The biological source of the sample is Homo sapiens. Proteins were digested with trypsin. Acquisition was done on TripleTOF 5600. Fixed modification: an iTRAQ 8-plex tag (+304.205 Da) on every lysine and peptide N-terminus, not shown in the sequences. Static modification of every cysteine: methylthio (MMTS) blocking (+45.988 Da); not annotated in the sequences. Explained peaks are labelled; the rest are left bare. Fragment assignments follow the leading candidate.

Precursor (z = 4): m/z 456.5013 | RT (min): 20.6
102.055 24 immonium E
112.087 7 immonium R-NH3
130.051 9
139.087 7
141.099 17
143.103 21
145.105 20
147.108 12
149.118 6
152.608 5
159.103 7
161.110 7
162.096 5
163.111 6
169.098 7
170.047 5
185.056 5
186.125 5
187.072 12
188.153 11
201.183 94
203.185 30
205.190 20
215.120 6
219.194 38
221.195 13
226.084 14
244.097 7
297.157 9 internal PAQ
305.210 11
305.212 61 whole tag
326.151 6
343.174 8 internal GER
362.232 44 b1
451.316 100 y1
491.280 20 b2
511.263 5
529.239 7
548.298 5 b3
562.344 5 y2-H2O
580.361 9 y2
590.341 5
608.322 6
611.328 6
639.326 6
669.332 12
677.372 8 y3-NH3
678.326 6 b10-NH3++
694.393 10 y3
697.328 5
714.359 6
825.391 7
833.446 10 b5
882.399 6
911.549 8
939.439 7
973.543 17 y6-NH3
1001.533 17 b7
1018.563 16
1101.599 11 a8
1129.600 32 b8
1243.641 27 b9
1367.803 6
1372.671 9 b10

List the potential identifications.
GEGERPAQNEK
Confidence in the match: near certain, 99%

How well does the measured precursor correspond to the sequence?
Using the theoretical m/z of 456.5021, one obtains an error of -1.8 ppm.